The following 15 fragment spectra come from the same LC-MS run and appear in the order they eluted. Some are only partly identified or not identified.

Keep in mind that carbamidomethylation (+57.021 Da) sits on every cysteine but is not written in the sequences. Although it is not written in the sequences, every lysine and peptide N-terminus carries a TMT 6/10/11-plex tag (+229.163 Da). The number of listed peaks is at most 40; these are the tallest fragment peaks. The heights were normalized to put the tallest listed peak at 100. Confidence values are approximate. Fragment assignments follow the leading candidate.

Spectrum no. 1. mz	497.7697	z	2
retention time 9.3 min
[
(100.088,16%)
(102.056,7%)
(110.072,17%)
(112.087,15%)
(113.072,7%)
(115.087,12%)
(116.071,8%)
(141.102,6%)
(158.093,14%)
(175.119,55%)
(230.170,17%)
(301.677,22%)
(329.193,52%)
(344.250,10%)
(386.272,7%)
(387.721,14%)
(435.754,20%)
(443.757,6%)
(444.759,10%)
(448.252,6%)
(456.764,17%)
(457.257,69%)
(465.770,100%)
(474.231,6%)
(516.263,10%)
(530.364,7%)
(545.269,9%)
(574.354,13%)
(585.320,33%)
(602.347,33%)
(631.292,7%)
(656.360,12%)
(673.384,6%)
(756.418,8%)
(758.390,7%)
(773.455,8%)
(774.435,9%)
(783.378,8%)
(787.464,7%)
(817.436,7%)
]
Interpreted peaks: none
Sequences that fit: unassigned

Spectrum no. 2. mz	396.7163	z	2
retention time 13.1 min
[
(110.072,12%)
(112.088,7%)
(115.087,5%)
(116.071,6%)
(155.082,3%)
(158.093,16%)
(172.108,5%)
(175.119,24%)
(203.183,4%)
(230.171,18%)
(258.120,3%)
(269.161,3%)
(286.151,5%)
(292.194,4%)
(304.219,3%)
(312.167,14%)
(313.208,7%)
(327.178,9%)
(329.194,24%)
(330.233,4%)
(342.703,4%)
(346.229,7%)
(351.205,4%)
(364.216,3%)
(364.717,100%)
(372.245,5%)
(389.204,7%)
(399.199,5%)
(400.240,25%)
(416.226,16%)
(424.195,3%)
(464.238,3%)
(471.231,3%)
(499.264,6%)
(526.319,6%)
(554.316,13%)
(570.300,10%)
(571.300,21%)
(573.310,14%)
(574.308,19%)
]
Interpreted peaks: none
Sequences that fit: not identified

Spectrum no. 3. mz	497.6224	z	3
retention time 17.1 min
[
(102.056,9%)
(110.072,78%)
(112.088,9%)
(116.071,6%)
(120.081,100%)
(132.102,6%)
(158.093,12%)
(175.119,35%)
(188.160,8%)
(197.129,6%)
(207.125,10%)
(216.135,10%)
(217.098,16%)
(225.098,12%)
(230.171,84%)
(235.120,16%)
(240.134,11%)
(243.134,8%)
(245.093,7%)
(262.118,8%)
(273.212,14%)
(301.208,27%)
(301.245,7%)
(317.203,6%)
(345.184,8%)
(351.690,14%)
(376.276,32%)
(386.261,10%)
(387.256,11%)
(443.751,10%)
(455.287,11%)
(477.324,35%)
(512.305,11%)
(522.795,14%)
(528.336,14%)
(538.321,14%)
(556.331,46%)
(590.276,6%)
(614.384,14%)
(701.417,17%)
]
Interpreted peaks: none
Sequences that fit: no confident match

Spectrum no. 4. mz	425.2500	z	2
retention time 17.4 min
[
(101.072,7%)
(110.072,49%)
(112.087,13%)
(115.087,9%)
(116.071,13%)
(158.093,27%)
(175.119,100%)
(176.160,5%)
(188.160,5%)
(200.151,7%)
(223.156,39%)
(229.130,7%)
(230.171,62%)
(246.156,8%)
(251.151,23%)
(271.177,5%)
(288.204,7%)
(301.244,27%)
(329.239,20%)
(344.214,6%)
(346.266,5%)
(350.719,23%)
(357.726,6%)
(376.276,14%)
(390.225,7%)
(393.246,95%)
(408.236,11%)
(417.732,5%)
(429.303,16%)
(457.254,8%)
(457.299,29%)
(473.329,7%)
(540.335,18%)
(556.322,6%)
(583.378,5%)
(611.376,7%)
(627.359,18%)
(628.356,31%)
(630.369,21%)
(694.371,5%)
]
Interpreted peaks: none
Sequences that fit: no peptide assigned

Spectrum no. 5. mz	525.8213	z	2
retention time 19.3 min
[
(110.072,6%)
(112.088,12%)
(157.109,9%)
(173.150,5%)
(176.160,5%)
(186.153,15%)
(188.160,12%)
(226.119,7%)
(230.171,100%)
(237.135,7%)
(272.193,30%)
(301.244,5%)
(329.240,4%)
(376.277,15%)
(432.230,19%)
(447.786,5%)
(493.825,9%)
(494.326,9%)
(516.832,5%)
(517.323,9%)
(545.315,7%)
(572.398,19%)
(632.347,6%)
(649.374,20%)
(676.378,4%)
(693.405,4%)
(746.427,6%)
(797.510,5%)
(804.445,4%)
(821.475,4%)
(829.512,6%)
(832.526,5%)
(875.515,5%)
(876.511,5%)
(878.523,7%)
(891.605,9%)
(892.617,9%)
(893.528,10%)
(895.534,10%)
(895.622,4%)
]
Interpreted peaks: none
Sequences that fit: none found

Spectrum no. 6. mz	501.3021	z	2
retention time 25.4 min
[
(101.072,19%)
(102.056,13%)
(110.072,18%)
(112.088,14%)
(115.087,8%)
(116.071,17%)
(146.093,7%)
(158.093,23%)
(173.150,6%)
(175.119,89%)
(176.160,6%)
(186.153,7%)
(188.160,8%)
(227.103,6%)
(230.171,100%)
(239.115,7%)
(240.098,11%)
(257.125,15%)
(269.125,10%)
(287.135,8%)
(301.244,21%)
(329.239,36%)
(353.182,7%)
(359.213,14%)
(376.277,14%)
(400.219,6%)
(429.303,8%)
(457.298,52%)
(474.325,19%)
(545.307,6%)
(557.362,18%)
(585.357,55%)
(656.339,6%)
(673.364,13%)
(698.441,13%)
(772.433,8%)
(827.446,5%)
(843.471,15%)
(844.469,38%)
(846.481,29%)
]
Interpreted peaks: none
Sequences that fit: unidentified

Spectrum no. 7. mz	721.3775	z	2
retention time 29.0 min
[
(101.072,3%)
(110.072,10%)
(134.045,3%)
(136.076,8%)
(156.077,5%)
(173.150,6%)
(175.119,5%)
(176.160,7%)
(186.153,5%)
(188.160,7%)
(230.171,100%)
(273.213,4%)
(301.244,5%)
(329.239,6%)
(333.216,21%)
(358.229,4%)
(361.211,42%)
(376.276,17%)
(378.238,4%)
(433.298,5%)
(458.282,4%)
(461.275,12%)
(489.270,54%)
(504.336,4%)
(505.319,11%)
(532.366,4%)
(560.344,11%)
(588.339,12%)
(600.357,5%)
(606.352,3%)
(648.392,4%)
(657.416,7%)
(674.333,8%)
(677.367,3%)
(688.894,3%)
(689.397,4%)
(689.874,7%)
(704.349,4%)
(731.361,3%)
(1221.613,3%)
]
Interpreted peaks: y1 at 376.276 | y2 at 433.298 | y3 at 504.336 | b1 at 361.211 | b2 at 489.270 | a1 at 333.216 | a2 at 461.275 | imm Q at 101.072 | whole tag at 230.171
Sequences that fit:
#1 MQNSM(+15.99)TAGK, probability 35%
#2 something unlisted, probability 65%

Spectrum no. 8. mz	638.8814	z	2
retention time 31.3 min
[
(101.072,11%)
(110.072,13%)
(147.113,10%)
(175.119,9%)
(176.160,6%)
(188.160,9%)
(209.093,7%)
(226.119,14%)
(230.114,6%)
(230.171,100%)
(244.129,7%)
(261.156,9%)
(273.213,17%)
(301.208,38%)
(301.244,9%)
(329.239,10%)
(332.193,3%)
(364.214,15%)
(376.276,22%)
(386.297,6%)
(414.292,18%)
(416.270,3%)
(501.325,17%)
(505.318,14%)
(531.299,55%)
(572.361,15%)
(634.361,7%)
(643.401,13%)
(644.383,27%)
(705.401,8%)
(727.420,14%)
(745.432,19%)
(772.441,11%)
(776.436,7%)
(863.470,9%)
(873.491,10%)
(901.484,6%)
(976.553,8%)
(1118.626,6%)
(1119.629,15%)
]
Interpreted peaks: none
Sequences that fit: unassigned

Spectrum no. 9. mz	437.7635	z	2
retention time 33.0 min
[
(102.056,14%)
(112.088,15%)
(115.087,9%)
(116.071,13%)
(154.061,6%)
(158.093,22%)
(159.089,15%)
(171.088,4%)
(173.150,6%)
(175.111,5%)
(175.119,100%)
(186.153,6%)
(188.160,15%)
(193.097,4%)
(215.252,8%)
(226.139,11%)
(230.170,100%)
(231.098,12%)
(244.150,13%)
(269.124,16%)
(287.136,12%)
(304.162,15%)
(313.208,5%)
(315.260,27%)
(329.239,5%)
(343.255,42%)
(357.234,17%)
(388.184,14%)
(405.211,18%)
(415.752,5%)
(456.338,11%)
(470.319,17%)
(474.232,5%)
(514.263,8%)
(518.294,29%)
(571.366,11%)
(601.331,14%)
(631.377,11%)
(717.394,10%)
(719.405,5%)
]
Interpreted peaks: none
Sequences that fit: no reliable match

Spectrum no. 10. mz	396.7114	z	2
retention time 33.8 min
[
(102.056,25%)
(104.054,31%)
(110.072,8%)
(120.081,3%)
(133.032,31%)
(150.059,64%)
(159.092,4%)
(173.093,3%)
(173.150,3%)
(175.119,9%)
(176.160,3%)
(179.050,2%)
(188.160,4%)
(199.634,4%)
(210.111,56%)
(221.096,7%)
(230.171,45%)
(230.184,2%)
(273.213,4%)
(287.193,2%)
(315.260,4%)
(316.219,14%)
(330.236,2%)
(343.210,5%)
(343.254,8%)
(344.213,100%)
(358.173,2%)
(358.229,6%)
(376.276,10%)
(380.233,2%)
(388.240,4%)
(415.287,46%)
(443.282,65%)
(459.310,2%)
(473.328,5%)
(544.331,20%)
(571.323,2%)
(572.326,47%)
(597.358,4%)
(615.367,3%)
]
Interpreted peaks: none
Sequences that fit: unidentified

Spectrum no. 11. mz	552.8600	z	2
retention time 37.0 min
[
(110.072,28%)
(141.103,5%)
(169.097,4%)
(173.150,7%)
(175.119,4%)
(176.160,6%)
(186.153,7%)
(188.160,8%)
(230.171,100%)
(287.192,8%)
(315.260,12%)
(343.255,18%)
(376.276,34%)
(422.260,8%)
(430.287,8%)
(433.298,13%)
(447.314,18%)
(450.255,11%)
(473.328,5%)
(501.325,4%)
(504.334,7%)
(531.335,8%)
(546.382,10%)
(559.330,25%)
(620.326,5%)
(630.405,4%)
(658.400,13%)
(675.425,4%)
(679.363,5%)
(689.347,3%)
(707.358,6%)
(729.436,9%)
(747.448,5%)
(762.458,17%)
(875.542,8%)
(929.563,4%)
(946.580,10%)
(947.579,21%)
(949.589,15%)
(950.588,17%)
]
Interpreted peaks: none
Sequences that fit: none found

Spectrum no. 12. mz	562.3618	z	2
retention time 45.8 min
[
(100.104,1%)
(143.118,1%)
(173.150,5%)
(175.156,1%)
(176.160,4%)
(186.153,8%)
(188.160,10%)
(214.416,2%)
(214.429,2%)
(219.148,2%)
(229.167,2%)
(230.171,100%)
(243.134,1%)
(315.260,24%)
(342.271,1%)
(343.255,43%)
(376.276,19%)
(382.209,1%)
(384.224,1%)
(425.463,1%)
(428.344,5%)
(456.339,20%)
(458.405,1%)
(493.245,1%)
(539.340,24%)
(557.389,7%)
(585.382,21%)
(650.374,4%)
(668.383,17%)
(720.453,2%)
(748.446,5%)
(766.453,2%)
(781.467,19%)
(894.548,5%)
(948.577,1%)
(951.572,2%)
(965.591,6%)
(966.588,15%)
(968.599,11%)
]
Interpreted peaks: none
Sequences that fit: no peptide assigned

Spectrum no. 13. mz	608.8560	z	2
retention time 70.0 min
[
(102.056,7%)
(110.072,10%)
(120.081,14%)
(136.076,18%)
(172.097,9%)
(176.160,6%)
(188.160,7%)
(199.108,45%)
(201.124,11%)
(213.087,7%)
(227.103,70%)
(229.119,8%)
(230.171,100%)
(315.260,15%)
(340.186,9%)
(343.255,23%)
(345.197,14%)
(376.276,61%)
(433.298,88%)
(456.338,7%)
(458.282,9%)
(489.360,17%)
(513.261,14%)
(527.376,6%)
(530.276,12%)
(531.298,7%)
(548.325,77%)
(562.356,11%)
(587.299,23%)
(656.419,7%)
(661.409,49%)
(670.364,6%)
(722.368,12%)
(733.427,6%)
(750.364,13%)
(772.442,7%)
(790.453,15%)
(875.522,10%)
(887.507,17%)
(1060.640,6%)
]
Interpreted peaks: none
Sequences that fit: no peptide assigned

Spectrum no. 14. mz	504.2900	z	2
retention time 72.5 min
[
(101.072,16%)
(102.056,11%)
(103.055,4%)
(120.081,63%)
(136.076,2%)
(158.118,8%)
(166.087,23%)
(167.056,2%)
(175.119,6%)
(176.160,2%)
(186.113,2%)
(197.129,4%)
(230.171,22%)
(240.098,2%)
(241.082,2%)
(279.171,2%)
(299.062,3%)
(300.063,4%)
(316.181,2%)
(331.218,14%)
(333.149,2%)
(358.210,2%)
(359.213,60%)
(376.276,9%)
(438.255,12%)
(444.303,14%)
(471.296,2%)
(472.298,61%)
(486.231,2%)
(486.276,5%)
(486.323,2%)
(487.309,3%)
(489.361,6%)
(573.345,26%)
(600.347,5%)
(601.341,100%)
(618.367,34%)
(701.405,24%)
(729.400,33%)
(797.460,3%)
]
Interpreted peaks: none
Sequences that fit: unknown

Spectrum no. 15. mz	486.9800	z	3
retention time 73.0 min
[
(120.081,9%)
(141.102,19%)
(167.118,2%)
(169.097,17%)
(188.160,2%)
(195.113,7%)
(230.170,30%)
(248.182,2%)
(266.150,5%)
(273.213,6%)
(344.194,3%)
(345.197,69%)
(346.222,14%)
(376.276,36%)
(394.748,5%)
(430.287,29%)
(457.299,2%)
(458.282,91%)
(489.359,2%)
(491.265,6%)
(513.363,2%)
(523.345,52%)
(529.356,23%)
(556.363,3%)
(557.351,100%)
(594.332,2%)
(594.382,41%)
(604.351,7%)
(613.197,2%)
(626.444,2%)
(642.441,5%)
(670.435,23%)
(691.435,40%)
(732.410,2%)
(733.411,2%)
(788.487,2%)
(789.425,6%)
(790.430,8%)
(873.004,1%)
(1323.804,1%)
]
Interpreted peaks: none
Sequences that fit: no confident match
A peptide near this m/z would explain some peaks: DLVIPPAFK, charge 3, m/z 486.64; its peaks: y1 at 376.276 | b2 at 458.282 | y2 at 523.345 | b3 at 557.351 | y3 at 594.382 | b4 at 670.435 | y4 at 691.435 | y5 at 788.487

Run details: Source organism: Mus musculus. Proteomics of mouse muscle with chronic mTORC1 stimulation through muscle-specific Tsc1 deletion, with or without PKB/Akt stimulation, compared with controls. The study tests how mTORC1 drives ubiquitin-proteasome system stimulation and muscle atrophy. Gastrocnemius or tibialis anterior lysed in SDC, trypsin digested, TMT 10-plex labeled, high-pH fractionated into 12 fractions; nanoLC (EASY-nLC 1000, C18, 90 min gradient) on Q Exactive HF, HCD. Proteolytic enzyme: trypsin. Spectrometer: Q Exactive HF.